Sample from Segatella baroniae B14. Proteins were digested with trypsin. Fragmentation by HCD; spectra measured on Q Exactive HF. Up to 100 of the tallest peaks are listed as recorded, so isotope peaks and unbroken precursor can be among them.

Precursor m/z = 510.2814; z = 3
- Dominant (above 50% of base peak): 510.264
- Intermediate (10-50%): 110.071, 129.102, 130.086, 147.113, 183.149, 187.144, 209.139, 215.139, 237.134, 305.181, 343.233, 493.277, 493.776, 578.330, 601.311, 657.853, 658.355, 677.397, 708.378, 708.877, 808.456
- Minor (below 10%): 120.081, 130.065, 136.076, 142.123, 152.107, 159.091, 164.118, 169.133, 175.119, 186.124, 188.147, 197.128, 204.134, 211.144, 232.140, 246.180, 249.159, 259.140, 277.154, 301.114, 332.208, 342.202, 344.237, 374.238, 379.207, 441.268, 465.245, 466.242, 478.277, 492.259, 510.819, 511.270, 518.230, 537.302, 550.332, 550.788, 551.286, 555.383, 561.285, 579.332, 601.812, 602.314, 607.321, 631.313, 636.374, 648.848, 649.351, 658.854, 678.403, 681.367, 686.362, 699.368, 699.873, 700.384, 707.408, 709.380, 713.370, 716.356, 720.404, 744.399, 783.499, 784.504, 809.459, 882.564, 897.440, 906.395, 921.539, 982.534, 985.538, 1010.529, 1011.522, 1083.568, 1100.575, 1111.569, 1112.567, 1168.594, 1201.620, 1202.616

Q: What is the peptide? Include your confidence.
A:
  ITLTDLRPNAETGK (prob. 0.99)

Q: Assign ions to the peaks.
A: [(657.853, "y12(2+)"), (493.277, "y9(2+)"), (187.144, "a2"), (708.378, "y13(2+)"), (601.311, "y11(2+)"), (147.113, "y1"), (129.102, "y1-18"), (658.355, "y12(2+) isotope"), (708.877, "y13(2+) isotope"), (215.139, "b2"), (305.181, "y3"), (130.086, "y1-17"), (493.776, "y9(2+) isotope"), (197.128, "b2-18"), (204.134, "y2"), (601.812, "y11(2+) isotope"), (550.788, "y10(2+)"), (716.356, "y7"), (699.368, "y13-18(2+)"), (658.854, "y12(2+) 2nd isotope"), (709.380, "y13(2+) 2nd isotope"), (1201.620, "y11"), (985.538, "y9"), (186.124, "y2-18"), (648.848, "y12-18(2+)"), (699.873, "y13-18(2+) isotope"), (1100.575, "y10"), (602.314, "y11(2+) 2nd isotope"), (188.147, "a2 isotope"), (649.351, "y12-18(2+) isotope"), (551.286, "y10(2+) isotope"), (1202.616, "y11 isotope")]
Likely co-fragmented peptide: HVIDLVPVK (2+), giving b2 237.134, y2 246.180, y3 343.233, b4 465.245, y5 555.383, b5 578.330, b6 677.397, y7 783.499, y8 882.564